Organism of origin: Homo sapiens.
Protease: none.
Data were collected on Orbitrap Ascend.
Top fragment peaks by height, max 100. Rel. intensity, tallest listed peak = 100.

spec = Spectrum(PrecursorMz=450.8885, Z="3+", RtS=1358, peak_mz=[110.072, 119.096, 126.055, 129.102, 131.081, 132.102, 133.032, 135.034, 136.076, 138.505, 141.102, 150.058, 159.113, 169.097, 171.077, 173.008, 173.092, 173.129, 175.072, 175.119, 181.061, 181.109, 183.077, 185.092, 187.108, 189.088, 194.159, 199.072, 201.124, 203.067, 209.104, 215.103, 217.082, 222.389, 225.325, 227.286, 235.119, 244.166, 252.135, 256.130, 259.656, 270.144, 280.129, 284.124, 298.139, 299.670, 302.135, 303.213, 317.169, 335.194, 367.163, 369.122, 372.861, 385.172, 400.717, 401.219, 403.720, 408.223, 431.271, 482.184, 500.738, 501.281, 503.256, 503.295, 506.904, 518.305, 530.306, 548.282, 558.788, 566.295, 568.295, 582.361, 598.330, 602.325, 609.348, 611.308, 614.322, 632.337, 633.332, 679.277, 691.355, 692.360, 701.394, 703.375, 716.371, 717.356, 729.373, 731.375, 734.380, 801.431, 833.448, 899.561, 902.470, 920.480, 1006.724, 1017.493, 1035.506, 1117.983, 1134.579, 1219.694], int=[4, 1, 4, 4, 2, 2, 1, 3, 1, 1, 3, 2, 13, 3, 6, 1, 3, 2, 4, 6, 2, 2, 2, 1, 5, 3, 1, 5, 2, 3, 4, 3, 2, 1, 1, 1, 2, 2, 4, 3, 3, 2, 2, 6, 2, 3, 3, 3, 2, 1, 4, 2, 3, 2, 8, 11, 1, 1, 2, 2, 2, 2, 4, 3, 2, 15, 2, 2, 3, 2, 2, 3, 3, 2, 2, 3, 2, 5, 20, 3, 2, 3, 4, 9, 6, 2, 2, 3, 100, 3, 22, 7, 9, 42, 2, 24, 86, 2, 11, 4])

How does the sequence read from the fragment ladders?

The precursor's neutral mass is 1349.644 Da, given m/z 450.8885 and charge 3+.

y series | from C-terminus | start H2O + H+ (19.018):
y1 175.119: +156.101 = R
y2 303.213: +128.094 = K
y3 431.271: +128.058 = Q
y4 518.305: +87.034 = S
y5 633.332: +115.027 = D
y6 734.380: +101.048 = T
y7 833.448: +99.068 = V
y8 920.480: +87.032 = S
y9 1035.506: +115.026 = D
y10 1134.579: +99.073 = V
The last y ion falls 216.07 short of MH+, which corresponds to a gap (could be D + T, or E + S, in either order)

That gives <216.07>VDSVTDSQKR; these steps do not settle the rest.

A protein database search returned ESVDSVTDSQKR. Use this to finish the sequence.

Gap 216.07 -> ES (216.075)
The peptide's calculated mass is 1349.642 Da.

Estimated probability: 0.99
Ions assigned: 159.11 (int SV-CO), 169.10 (int SV-H2O), 173.13 (int VT-CO), 175.07 (int DS-CO), 175.12 (y_1), 187.11 (int SV), 189.09 (a_2), 199.07 (b_2-H2O), 201.12 (int VT), 203.07 (int DS), 215.10 (int VD), 217.08 (b_2), 259.66 (y_4^2+), 284.12 (int SVD-H2O), 298.14 (b_3-H2O), 302.14 (int SVD), 303.21 (y_2), 317.17 (y_5^2+), 408.22 (y_7-H2O^2+), 431.27 (y_3), 501.28 (y_4-NH3), 518.31 (y_4), 558.79 (y_10-H2O^2+), 611.31 (y_11^2+), 633.33 (y_5), 716.37 (y_6-H2O), 717.36 (y_6-NH3), 734.38 (y_6), 833.45 (y_7), 902.47 (y_8-H2O), 920.48 (y_8), 1017.49 (y_9-H2O), 1035.51 (y_9), 1134.58 (y_10)